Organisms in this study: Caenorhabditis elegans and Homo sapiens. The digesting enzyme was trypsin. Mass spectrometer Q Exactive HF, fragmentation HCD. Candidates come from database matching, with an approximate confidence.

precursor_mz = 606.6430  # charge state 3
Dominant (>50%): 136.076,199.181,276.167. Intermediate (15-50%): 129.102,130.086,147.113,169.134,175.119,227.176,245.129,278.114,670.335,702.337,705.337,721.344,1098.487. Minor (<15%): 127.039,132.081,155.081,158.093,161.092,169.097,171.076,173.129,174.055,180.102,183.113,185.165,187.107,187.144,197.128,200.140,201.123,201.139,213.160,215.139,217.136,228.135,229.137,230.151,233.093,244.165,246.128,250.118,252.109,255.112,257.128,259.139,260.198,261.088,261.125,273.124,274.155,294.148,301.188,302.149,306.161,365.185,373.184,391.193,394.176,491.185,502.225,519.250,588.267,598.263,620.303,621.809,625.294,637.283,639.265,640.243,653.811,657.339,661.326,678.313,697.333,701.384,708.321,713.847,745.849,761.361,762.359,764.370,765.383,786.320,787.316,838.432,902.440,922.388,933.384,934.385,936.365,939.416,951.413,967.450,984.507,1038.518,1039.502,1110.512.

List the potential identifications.
ILTSPGFAEHGETLAM(ox)K - firm

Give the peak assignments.
199.181  a2
129.102  y1-18
147.113  y1
670.335  y13-64^2
702.337  y13^2
227.176  b2
130.086  y1-17
294.148  y2
620.303  b12^2
765.383  y7
230.151  y2-64
365.185  y3
902.440  y8
701.384  y7-64
653.811  y12^2
745.849  y14^2
621.809  y12-64^2
301.188  y3-64
713.847  y14-64^2
625.294  y11^2
1038.518  y10-64

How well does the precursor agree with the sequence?
The m/z calculates to 606.6416, so the error is +2.3 ppm.

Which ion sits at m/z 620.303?
The peak at m/z 620.303 comes from b12^2, that is, the first 12 residues (ILTSPGFAEHGE), charge 2+.

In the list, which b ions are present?
b2 and b12.

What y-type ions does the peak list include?
y1, y2, y3, y7, y8, y11, y12, y13 and y14.